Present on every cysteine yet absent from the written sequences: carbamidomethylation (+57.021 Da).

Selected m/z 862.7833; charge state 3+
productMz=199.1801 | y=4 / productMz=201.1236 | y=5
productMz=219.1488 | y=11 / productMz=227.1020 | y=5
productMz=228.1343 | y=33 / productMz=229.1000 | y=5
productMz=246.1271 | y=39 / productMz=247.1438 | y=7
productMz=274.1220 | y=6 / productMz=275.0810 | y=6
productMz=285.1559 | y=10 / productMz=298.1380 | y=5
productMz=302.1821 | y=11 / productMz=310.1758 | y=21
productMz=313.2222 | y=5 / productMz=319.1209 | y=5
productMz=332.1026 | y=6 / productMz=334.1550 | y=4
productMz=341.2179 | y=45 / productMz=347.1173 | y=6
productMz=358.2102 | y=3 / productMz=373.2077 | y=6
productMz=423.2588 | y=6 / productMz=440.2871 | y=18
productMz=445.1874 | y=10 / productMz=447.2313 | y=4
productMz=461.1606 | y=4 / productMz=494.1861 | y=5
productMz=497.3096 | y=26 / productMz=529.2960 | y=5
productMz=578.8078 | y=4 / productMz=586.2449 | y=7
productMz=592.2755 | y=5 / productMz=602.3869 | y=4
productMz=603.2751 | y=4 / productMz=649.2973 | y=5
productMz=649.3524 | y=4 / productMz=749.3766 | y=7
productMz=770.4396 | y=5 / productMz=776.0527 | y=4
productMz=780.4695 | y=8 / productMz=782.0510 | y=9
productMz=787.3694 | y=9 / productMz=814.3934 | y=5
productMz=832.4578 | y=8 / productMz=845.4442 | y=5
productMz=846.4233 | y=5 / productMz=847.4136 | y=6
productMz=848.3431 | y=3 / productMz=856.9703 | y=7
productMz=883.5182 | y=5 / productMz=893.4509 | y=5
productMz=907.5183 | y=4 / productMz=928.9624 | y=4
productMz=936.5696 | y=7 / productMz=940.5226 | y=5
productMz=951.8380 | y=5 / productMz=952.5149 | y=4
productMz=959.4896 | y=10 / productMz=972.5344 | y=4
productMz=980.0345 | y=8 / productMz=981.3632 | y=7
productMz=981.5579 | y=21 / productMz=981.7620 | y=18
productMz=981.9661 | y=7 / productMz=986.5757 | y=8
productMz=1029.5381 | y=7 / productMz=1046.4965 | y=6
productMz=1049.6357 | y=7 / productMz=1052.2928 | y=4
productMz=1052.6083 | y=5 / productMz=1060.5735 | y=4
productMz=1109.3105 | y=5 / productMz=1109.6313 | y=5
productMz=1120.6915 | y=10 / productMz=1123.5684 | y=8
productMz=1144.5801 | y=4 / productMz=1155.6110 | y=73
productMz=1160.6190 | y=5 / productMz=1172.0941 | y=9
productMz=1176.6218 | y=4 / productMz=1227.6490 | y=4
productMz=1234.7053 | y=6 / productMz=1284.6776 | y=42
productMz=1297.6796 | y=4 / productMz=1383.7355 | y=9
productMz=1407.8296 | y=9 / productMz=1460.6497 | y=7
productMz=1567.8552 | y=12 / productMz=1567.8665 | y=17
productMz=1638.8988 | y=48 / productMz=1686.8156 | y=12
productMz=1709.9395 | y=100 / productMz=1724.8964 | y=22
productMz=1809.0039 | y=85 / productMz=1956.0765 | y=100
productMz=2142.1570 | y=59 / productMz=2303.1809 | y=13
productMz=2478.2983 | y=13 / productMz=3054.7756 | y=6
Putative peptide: LGNCWFVAACSSLALRPFLLYK, very strong, 98%
Mods: only the fixed ones
Chemical formula: C121H184N30O29S2
Error: -0.2 ppm
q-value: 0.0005
Neutral mass: 2585.328 Da
Residues the ladder does not order: L1-N3, S11-L13, P17-L19, Y21-K22
Peak assignments: 310.1758 = y2, 423.2588 = y3, 780.4695 = y6, 936.5696 = y7, 1049.6357 = y8, 1120.6915 = y9, 1407.8296 = y12, 1567.8665 = y13, 1638.8988 = y14, 1709.9395 = y15, 1809.0039 = y16, 1956.0765 = y17, 2142.1570 = y18, 285.1559 = b3, 445.1874 = b4, 332.1026 = internal-GNC, 358.2102 = internal-PFL, 461.1606 = internal-NCW, 494.1861 = internal-CWF

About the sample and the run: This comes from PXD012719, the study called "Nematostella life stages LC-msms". The sample is from Nematostella vectensis. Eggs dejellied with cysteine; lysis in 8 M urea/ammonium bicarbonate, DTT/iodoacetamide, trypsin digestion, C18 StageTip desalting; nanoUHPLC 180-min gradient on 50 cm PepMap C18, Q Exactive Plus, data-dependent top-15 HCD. The enzyme used for digestion was trypsin. Processing: isotope clusters collapsed and converted to charge 1; other peaks left as measured.